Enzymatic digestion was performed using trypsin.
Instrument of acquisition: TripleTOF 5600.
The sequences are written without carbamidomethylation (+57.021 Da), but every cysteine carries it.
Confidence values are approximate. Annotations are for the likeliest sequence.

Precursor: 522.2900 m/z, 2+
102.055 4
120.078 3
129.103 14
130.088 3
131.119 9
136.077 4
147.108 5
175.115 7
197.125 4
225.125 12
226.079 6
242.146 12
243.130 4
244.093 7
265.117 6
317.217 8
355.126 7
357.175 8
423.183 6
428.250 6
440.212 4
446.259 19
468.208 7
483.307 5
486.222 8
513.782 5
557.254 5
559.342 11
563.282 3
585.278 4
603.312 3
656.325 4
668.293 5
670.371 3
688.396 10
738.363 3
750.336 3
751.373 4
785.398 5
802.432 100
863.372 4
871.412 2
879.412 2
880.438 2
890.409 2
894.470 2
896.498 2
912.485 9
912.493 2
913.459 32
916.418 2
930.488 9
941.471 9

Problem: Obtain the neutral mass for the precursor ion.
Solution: Using (m/z − 1.00728) × 2, the mass is 1042.565 Da.

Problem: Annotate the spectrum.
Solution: 317.217 = y3+ | 446.259 = y4+ | 559.342 = y5+ | 802.432 = y7+ | 930.488 = y8+ | 242.146 = b2+ | 129.103 = y1-H2O+ | 130.088 = y1-NH3+ | 428.250 = y4-H2O+ | 670.371 = y6-H2O+ | 785.398 = y7-NH3+ | 912.485 = y8-H2O+ | 913.459 = y8-NH3+ | 225.125 = b2-NH3+ | 468.208 = b4-NH3+ | 880.438 = b8-NH3+ | 513.782 = precursor-NH3++ | 226.079 = internal-NE-H2O | 244.093 = internal-NE | 357.175 = internal-NEI | 102.055 = imm E

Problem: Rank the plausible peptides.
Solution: LQNEIEAVK, probability 0.99

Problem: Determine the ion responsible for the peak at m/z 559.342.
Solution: At m/z 559.342 the ion is y5+, which denotes the last 5 residues (IEAVK), charge 1+.

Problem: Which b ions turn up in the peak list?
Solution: b2.

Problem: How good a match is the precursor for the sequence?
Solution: The calculated m/z is 522.2902, so the error is -0.4 ppm.